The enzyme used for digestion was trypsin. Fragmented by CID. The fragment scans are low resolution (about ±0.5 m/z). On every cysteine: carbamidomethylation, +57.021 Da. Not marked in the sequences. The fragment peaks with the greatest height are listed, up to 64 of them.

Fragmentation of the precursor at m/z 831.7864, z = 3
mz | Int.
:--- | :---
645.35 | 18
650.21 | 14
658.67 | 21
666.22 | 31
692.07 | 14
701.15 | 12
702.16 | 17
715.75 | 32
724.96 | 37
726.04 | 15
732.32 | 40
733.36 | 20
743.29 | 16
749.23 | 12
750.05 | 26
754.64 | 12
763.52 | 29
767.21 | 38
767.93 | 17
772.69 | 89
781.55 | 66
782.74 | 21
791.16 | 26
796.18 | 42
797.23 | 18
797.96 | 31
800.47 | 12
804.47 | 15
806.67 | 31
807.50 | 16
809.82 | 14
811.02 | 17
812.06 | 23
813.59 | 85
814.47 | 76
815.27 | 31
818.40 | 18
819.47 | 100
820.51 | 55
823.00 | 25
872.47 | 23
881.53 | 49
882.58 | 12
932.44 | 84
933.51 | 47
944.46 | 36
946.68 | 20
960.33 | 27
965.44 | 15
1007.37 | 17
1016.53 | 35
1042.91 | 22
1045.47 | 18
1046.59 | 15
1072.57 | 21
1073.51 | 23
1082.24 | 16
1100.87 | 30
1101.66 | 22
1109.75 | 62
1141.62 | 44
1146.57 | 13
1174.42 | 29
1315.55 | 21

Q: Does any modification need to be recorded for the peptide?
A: Nope.

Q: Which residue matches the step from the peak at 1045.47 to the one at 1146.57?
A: The gap amounts to 101.10; the matching residue is threonine (T) at residue mass 101.05.

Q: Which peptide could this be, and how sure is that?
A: FQSVISFRPTLATILSPEVMEK
Confidence: high, 99%

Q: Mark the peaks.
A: {"732.32": "y6", "819.47": "y7", "932.44": "y8", "1045.47": "y9", "1146.57": "y10", "666.22": "y12(2+)", "960.33": "y17(2+)", "1016.53": "y18(2+)", "965.44": "b8", "724.96": "b13(2+)", "781.55": "b14(2+)", "881.53": "b16(2+)", "1174.42": "b21(2+)", "645.35": "b6-17", "1109.75": "y20(2+) or b20(2+)", "733.36": "y6 M+1", "820.51": "y7 M+1", "933.51": "y8 M+1", "1046.59": "y9 M+1"}